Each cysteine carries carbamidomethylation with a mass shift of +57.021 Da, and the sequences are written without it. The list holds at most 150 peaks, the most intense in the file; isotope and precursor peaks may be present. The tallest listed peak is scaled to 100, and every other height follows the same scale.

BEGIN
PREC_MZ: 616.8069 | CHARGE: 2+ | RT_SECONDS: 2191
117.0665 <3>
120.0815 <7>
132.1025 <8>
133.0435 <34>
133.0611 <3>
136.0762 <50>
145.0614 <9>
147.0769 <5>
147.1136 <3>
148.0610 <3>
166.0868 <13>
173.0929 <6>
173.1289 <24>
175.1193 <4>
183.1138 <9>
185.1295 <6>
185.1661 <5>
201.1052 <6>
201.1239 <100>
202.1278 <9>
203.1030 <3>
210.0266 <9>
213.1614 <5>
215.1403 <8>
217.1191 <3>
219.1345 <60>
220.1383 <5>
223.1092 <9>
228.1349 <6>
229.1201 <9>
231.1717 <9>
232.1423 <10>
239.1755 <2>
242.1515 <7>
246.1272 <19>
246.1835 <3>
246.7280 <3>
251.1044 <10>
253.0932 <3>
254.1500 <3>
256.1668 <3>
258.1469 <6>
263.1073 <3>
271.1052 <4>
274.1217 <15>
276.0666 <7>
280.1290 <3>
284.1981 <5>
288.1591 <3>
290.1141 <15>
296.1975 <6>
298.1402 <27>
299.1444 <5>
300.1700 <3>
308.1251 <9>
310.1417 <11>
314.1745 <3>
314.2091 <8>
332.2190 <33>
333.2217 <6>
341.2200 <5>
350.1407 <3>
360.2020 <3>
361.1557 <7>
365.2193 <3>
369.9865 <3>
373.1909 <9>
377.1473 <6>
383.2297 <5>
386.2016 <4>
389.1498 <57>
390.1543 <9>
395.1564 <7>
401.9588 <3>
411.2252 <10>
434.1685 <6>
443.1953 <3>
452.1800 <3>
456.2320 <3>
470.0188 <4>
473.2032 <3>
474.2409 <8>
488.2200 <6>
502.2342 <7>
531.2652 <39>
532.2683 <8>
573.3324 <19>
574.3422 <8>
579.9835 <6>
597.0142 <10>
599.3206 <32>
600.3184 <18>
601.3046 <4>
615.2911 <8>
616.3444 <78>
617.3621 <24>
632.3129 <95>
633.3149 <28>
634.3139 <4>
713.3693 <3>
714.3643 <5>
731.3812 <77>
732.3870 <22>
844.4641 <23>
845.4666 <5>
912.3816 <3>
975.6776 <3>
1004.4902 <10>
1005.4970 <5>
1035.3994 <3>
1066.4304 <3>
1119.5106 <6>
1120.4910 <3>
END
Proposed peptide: LDCLVTGNRGQ
How sure: confident
Runners-up: none found
Modified residues: only the fixed ones
Chemical formula: C49H85N17O18S
Calculated monoisotopic mass: 1231.5979 Da
Precursor error: +1.1 ppm
Matched intensity: 44%
Bonds covered: 8 of 10
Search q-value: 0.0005
Observed mass: 1231.599 Da
Peptide ends: one end was not made by the enzyme
Assignments: C(cam) immonium at 133.04, y1 at 147.08, a2 at 201.12, a2 isotope at 202.13, b2 at 229.12, internal VTG at 258.15, internal LVT-H2O at 296.20, internal LVT at 314.21, y3 at 360.20, a3 at 361.16, internal CLV at 373.19, b3 at 389.15, b3 isotope at 390.15, y4-H2O at 456.23, y4 at 474.24, internal DCLV at 488.22, b4 at 502.23, y5 at 531.27, y5 isotope at 532.27, b5 at 601.30, y6 at 632.31, y6 isotope at 633.31, y6 2nd isotope at 634.31, y7-H2O at 713.37, y7 at 731.38, y7 isotope at 732.39, y8 at 844.46, y8 isotope at 845.47, y9 at 1004.49, y9 isotope at 1005.50

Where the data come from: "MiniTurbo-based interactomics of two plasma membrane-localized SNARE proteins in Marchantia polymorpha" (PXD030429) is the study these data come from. Organism(s): Marchantia polymorpha. Peptides were produced with trypsin as the protease. Fragment spectra were generated by HCD and measured on Q Exactive.